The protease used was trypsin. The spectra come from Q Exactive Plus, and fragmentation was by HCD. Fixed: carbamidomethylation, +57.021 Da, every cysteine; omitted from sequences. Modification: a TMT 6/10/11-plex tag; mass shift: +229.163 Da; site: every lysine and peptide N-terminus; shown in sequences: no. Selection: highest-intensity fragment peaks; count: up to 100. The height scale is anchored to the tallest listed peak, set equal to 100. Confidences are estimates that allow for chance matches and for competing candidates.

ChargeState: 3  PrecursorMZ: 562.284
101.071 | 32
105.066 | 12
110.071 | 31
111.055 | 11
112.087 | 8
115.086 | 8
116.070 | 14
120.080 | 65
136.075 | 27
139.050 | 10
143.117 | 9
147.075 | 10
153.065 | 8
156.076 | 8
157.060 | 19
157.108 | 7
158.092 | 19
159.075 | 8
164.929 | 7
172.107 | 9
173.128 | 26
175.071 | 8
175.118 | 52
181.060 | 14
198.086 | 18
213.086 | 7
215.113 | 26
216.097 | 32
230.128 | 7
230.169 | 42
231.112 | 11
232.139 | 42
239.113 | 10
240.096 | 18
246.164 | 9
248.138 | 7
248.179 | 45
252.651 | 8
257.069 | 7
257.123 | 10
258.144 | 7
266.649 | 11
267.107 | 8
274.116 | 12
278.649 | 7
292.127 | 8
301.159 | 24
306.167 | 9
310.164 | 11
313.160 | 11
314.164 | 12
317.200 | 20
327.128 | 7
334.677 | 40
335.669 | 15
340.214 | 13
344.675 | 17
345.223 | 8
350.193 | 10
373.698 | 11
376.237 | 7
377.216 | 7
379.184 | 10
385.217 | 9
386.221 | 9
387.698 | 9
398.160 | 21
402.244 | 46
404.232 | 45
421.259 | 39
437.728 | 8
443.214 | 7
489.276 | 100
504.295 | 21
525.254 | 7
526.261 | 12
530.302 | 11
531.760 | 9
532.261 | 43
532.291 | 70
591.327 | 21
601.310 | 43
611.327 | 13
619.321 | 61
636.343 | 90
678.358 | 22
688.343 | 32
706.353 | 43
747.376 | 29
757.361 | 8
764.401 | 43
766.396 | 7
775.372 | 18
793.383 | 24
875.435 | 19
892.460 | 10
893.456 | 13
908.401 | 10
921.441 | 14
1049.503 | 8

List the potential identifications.
SSQSSSQQFSGIGR
Match probability: 99%

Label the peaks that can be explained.
ion	m/z
imm Q	101.07
imm R-17	112.09
imm F	120.08
internal-SS-28	147.08
internal-SS-18	157.06
y1-18	157.11
y1-17	158.09
internal-SS	175.07
y1	175.12
internal-SQ-18	198.09
y2-17	215.11
internal-SQ	216.10
tag ion	230.17
y2	232.14
internal-QQ	257.12
internal-SGI	258.14
internal-FSG-18	274.12
internal-FSG	292.13
y6-17(2+)	310.16
b1	317.20
y3	345.22
y7-18(2+)	373.70
a2	376.24
y4-17	385.22
b2-18	386.22
y4	402.24
b2	404.23
y8-18(2+)	437.73
y5	489.28
a3	504.30
y10-17(2+)	525.25
b3	532.29
a4	591.33
b4-18	601.31
b4	619.32
y6	636.34
a5	678.36
b5-18	688.34
b5	706.35
y7-17	747.38
y7	764.40
b6-18	775.37
b6	793.38
y8-17	875.44
y8	892.46
b7	921.44
b8	1049.50